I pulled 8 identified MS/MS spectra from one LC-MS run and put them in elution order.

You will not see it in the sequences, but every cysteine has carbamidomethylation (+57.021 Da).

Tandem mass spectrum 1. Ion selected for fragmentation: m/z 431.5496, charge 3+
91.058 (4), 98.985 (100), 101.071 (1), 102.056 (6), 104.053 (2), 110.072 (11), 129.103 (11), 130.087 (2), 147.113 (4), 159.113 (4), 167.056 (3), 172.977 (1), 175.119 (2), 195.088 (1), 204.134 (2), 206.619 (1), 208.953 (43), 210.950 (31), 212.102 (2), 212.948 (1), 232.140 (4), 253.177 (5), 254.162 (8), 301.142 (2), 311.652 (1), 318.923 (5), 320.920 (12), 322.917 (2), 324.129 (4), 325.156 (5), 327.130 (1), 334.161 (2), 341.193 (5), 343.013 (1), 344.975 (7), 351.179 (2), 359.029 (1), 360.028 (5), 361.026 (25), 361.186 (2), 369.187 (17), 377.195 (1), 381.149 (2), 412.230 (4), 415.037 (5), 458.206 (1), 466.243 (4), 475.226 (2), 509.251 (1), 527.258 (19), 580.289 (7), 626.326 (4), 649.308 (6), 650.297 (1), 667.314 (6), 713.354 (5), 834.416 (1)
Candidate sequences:
#1 RPDPNSVDAHGK, probability 0.99
Precursor mass error: +0.0 ppm; Bond coverage: 10 of 11; Protein: Uncharacterized protein (GL50803_004657, A0A644EYT5); Measured neutral mass: 1291.627 Da
Peaks accounted for: y5 (527.258), b3 (369.187), immonium H (110.072), y1-H2O (129.103), b2 (254.162), b5 (580.289), b6 (667.314), b6-H2O (649.308), y7 (713.354), b6-H2O++ (325.156), y3 (341.193), internal DAH (324.129), b4 (466.243), y1 (147.113), y4 (412.230), y6 (626.326), y1-NH3 (130.087), y2 (204.134), b6++ (334.161), b3-H2O (351.179), internal DAHG (381.149), y4++ (206.619), b6-NH3 (650.297), internal DPN (327.130), y5-H2O (509.251)

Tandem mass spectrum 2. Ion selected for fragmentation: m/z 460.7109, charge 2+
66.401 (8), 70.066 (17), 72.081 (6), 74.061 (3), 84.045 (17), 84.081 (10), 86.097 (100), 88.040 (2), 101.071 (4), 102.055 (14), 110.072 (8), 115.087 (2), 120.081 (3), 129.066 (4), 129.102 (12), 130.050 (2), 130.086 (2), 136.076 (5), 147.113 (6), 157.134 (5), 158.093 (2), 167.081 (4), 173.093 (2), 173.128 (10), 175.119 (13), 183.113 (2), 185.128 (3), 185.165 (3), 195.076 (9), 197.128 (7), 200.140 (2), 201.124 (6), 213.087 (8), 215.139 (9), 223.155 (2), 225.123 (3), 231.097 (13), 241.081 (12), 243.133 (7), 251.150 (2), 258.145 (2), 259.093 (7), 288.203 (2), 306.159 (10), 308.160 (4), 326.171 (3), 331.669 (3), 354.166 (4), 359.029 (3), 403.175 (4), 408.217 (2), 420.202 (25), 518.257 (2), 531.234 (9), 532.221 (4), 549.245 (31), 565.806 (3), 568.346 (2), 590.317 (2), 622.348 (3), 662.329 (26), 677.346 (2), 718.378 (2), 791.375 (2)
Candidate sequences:
#1 EELENMR, probability 0.99
Precursor mass error: +0.3 ppm; Bond coverage: 6 of 6; Protein: Uncharacterized protein (GL50803_005883, A8BKV3); Measured neutral mass: 919.407 Da
Peaks accounted for: immonium L/I (86.097), y4 (549.245), y5 (662.329), y3 (420.202), immonium E-H2O (84.045), a1 (102.055), y1 (175.119), a2 (231.097), b2-H2O (241.081), y2 (306.159), internal EL-CO (215.139), y4-H2O (531.234), b2 (259.093), internal EL (243.133), y4-NH3 (532.221), b3-H2O (354.166), y3-NH3 (403.175), internal EL-H2O (225.123), y5++ (331.669), y1-NH3 (158.093), y6 (791.375)

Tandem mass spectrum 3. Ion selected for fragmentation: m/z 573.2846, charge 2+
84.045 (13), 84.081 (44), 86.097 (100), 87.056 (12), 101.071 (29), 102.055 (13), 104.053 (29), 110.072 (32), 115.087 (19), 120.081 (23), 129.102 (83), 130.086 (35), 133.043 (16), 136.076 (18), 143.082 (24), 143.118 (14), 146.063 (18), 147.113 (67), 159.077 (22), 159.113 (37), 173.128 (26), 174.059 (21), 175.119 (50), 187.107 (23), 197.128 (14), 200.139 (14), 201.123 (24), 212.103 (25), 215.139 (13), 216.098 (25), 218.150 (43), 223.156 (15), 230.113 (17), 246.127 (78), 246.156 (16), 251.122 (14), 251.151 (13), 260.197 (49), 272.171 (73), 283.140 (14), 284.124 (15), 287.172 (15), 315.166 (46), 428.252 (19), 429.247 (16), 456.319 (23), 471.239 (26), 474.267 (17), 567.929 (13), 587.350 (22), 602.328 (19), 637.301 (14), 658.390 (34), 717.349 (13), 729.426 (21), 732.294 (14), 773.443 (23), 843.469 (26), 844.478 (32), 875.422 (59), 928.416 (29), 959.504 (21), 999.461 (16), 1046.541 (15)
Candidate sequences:
#1 [+42.0106]-MDADRTPVAK, probability 0.99
Precursor mass error: -0.0 ppm; Bond coverage: 5 of 9; Protein: Trophozoite antigen GTA-1 (GL50803_0017090, E2RU75); Measured neutral mass: 1144.555 Da
Peaks accounted for: y1-H2O (129.102), y1 (147.113), immonium K-NH3 (84.081), y2 (218.150), y1-NH3 (130.086), b8 (928.416), immonium M (104.053), y2-NH3 (201.123), b1 (174.059), a1 (146.063), y8++ (429.247), b9 (999.461), b6 (732.294), y2-H2O (200.139)

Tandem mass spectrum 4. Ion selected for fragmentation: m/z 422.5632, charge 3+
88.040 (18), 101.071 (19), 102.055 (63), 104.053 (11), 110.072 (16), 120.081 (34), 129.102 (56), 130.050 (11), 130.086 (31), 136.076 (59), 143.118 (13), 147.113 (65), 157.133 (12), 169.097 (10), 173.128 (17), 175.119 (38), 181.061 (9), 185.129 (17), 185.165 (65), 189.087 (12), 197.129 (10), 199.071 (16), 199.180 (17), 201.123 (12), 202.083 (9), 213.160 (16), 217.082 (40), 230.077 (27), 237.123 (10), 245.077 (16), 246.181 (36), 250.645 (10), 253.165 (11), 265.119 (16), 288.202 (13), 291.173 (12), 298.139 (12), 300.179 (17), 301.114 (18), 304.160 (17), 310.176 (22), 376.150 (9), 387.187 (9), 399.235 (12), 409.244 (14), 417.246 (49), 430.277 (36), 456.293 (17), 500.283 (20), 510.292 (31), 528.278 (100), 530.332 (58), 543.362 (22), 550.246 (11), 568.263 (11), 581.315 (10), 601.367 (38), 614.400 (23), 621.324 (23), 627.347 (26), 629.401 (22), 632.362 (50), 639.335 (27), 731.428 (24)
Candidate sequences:
#1 LREEVETYVK, probability 0.99
Precursor mass error: +1.1 ppm; Bond coverage: 7 of 9; Protein: Ankyrin repeat protein 1 (GL50803_0041212, A0A644EYT1); Measured neutral mass: 1264.668 Da
Peaks accounted for: b4 (528.278), y1 (147.113), immonium E (102.055), immonium Y (136.076), y1-H2O (129.102), y2 (246.181), y4 (510.292), y1-NH3 (130.086), y5 (639.335), b5 (627.347), y5-H2O (621.324), a4 (500.283), y3 (409.244), b3 (399.235), b2-NH3 (253.165)

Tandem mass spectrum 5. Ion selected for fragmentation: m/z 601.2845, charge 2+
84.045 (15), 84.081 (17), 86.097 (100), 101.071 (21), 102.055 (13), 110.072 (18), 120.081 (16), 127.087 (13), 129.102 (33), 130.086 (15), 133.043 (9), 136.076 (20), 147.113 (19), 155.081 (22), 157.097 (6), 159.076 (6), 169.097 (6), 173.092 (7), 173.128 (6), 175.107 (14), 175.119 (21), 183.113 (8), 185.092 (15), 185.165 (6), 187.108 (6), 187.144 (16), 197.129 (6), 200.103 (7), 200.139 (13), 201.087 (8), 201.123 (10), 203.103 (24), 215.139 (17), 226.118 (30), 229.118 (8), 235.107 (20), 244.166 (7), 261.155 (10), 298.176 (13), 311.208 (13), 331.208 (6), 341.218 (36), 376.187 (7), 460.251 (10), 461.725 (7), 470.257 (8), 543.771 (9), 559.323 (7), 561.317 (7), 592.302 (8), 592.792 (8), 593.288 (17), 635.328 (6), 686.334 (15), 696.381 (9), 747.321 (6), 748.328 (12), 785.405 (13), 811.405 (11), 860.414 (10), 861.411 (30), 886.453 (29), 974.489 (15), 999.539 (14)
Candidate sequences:
#1 DFQDHVEGVR, probability 0.90
Precursor mass error: +1.7 ppm; Bond coverage: 7 of 9; Protein: Coiled-coil protein (GL50803_009515, A8BNH0); Measured neutral mass: 1200.554 Da
Peaks accounted for: y1 (175.119), immonium Q (101.071), a2 (235.107), immonium H (110.072), immonium F (120.081), immonium E-H2O (84.045), immonium E (102.055), y7 (811.405), y4 (460.251), y6 (696.381), y9++ (543.771), y8-NH3++ (461.725), y5 (559.323), y3 (331.208)

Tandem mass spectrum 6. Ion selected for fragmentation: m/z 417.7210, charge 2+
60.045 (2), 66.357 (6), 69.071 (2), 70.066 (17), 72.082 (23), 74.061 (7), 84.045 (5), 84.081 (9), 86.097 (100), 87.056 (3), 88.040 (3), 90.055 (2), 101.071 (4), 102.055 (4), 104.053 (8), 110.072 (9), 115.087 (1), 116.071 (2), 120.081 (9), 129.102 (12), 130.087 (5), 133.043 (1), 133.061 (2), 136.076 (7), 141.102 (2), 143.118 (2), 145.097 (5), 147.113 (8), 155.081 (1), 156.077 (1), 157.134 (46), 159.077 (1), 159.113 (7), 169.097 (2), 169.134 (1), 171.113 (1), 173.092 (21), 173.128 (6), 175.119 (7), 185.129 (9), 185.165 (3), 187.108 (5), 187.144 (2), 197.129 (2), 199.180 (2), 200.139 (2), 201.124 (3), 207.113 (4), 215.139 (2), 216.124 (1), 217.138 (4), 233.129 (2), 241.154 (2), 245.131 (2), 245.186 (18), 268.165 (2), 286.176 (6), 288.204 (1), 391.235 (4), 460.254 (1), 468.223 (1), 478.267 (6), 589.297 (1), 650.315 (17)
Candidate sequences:
#1 AIGDSPFK, probability 0.90
Precursor mass error: -1.0 ppm; Bond coverage: 4 of 7; Protein: Phosphatase (GL50803_0014404, A8BGW7); Measured neutral mass: 833.427 Da
Peaks accounted for: immonium L/I (86.097), a2 (157.134), y6 (650.315), immonium P (70.066), y1-H2O (129.102), immonium K-NH3 (84.081), immonium F (120.081), b2 (185.129), y1 (147.113), y4 (478.267), y1-NH3 (130.087), y3 (391.235), immonium D (88.040), immonium S (60.045), internal IG-CO (143.118), internal PF (245.131), y4-H2O (460.254), internal IG (171.113)

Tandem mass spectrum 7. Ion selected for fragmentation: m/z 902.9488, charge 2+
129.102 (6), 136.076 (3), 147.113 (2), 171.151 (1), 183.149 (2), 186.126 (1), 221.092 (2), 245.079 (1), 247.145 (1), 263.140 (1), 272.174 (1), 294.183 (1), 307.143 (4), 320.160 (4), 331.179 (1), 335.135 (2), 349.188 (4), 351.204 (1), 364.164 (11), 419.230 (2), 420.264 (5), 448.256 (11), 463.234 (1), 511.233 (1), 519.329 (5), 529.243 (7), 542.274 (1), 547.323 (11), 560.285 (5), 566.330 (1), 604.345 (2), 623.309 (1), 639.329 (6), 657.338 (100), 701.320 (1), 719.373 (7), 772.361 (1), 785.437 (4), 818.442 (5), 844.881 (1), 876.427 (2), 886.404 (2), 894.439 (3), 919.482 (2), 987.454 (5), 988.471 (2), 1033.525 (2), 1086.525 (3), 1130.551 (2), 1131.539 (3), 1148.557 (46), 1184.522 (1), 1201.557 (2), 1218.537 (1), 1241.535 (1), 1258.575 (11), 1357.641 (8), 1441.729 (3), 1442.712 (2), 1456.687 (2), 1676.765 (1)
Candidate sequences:
#1 KGYVVGDVTNDPPVGCK, probability 0.99
Precursor mass error: +0.3 ppm; Bond coverage: 15 of 16; Measured neutral mass: 1803.883 Da
Peaks accounted for: y6 (657.338), b11 (1148.557), b5 (547.323), y12 (1258.575), y3 (364.164), b4 (448.256), y13 (1357.641), b7 (719.373), y1-H2O (129.102), y9 (987.454), y5 (560.285), a5 (519.329), b8 (818.442), internal GYV (320.160), b3 (349.188), y2 (307.143), y10 (1086.525), b11-NH3 (1131.539), immonium Y (136.076), p-NH3++ (894.439), b14 (1441.729), b11-H2O (1130.551), b10 (1033.525), y1 (147.113), y11 (1201.557), internal GY (221.092), b6 (604.345), internal GYVV (419.230), b9 (919.482), y8 (886.404), y4 (463.234), internal PPV (294.183), b12++ (623.309), y7 (772.361), b2 (186.126), y12-NH3 (1241.535), internal YV (263.140), b3-H2O (331.179), internal PPVGC (511.233), y11-NH3 (1184.522), internal PPVG (351.204)

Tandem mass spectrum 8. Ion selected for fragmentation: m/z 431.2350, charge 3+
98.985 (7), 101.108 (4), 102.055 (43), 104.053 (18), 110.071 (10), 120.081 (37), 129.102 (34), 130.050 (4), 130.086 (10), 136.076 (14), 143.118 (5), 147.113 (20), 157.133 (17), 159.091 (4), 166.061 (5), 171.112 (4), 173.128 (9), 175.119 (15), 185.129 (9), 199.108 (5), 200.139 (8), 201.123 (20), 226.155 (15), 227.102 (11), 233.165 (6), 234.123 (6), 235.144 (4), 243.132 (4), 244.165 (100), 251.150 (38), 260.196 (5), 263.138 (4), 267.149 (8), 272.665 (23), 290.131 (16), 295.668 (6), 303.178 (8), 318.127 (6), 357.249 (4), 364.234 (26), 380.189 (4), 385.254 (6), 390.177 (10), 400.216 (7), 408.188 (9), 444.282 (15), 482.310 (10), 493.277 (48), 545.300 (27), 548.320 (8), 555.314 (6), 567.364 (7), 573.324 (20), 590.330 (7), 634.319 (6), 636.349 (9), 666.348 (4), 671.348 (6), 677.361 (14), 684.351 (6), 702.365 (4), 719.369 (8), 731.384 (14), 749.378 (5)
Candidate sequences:
#1 LHLEPEESIPK, probability 0.99
Precursor mass error: +0.9 ppm; Bond coverage: 9 of 10; Protein: Uncharacterized protein (GL50803_0010698, A8BD37); Measured neutral mass: 1290.683 Da
Peaks accounted for: y2 (244.165), b4 (493.277), immonium E (102.055), b2 (251.150), y1-H2O (129.102), b3 (364.234), y5 (573.324), y1 (147.113), y2-H2O (226.155), y4 (444.282), immonium H (110.071), y1-NH3 (130.086), b6 (719.369), b5 (590.330), y7++ (400.216), y6-H2O (684.351), b5++ (295.668), y5-H2O (555.314), immonium K (101.108), y6 (702.365), y3 (357.249)

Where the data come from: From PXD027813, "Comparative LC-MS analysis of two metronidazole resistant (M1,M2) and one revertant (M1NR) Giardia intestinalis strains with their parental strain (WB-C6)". The sample was obtained from Giardia lamblia ATCC 50803. Enzyme: trypsin. Mass spectrometer Q Exactive Plus, fragmentation HCD.